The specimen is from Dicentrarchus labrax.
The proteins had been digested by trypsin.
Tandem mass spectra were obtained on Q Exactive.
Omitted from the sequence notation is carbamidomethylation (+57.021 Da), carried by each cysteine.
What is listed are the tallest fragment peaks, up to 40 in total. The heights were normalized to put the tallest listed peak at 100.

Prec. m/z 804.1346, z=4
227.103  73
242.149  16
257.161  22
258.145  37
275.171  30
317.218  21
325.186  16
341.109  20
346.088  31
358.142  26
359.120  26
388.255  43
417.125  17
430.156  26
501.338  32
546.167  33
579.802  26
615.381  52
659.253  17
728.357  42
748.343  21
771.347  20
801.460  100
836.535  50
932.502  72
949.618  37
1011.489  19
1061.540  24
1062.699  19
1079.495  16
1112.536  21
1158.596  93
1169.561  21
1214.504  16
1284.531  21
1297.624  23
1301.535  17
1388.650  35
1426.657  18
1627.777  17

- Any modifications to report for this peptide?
  No, none to report.

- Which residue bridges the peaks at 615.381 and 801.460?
  For a gap of 186.079, the match is tryptophan (W), with residue mass 186.079.

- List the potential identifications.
  IVDEDRPWTGQESLAQDDPEMWNLLQK, confident, 99%

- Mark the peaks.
  275.171 y2 | 388.255 y3 | 501.338 y4 | 615.381 y5 | 801.460 y6 | 932.502 y7 | 1061.540 y8 | 1158.596 y9 | 579.802 y9 2+ | 1388.650 y11 | 728.357 b6 | 1011.489 b8 | 1112.536 b9 | 1169.561 b10 | 1297.624 b11 | 1426.657 b12 | 257.161 y2-H2O | 258.145 y2-NH3 | 748.343 b13-H2O 2+ | 227.103 internal PE | 242.149 internal LQ | 358.142 internal PEM | 359.120 internal QDD | 430.156 internal AQDD | 771.347 internal PEMWNL

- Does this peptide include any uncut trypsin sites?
  The peptide contains none.